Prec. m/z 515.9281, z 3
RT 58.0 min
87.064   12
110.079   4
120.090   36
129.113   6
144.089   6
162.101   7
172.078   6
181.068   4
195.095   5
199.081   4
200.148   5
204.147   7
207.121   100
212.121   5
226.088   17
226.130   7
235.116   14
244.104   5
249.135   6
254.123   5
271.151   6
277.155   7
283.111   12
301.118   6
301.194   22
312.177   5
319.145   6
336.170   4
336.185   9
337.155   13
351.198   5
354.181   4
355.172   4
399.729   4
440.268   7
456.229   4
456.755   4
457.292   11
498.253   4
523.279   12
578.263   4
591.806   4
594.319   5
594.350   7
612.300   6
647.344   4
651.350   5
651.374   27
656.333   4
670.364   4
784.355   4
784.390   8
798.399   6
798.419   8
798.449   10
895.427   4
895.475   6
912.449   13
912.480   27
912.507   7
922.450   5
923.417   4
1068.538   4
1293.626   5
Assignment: SFENGVNFGHRPGK (99%)
Chemical formula: C68H100N22O20 | Theoretical neutral mass: 1544.7484 Da | Share of listed intensity explained: 25% | Cleavages seen: 8 of 13 | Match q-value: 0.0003 | From protein: Glutamine synthetase (glnA, P94845) | Measured neutral mass: 1544.762 Da | Order not shown by the fragments: S1-F2, N4-V6, P12-K14
Labelled peaks:
87.064   12 = n/a
110.079   4 = n/a
120.090   36 = n/a
129.113   6 = Imm-R
144.089   6 = n/a
162.101   7 = n/a
172.078   6 = n/a
181.068   4 = n/a
195.095   5 = n/a
199.081   4 = n/a
200.148   5 = n/a
204.147   7 = n/a
207.121   100 = n/a
212.121   5 = n/a
226.088   17 = n/a
226.130   7 = n/a
235.116   14 = n/a
244.104   5 = n/a
249.135   6 = n/a
254.123   5 = n/a
271.151   6 = n/a
277.155   7 = n/a
283.111   12 = n/a
301.118   6 = n/a
301.194   22 = y3
312.177   5 = n/a
319.145   6 = n/a
336.170   4 = n/a
336.185   9 = n/a
337.155   13 = n/a
351.198   5 = n/a
354.181   4 = n/a
355.172   4 = n/a
399.729   4 = y7++
440.268   7 = y4-NH3
456.229   4 = n/a
456.755   4 = y8++
457.292   11 = y4
498.253   4 = n/a
523.279   12 = n/a
578.263   4 = n/a
591.806   4 = y11++
594.319   5 = n/a
594.350   7 = y5
612.300   6 = n/a
647.344   4 = n/a
651.350   5 = n/a
651.374   27 = y6
656.333   4 = y12++
670.364   4 = n/a
784.355   4 = n/a
784.390   8 = n/a
798.399   6 = n/a
798.419   8 = n/a
798.449   10 = y7
895.427   4 = n/a
895.475   6 = y8-NH3
912.449   13 = n/a
912.480   27 = y8
912.507   7 = n/a
922.450   5 = n/a
923.417   4 = n/a
1068.538   4 = n/a
1293.626   5 = y12-H2O

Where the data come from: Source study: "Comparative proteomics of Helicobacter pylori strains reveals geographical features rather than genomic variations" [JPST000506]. Sample conditions: organism: Helicobacter pylori. The digest was prepared with trypsin.